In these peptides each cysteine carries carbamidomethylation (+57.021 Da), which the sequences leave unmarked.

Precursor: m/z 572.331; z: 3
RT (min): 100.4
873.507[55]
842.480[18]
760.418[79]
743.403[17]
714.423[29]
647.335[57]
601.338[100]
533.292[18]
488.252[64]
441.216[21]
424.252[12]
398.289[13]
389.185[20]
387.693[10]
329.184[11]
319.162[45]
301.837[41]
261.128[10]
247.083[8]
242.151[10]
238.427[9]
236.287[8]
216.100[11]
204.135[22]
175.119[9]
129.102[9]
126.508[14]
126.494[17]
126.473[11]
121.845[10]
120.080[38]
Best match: IM[Oxidation]QVLLQLLNTIN[Deamidated]GK, probability 0.99
PTMs: oxidation on M2 and deamidation on N13; Organism: Sordaria macrospora; Neutral mass: 1713.971 Da; Residues the ladder does not order: I1-M2, T11-I12, G14-K15
Assigned peaks: 129.102 -> y(1)-H2O, 204.135 -> y(2), 216.100 -> int(NT), 242.151 -> int(LQ), 261.128 -> b(2), 319.162 -> y(3), 329.184 -> int(LNT), 389.185 -> b(3), 488.252 -> b(4), 533.292 -> y(5), 601.338 -> b(5), 647.335 -> y(6), 714.423 -> b(6), 743.403 -> y(7)-NH3, 760.418 -> y(7), 842.480 -> b(7), 873.507 -> y(8)

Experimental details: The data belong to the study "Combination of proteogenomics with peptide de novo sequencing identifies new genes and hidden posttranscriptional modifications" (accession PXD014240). The specimen is from Sordaria macrospora. The sample: strain: R19027 (wild type); genotype: wild type; genome: PRJNA391581; material: mycelium; time: 7 days; medium: BMM liquid medium; method: trypsin digestion, pH 8. Protein cleavage by trypsin.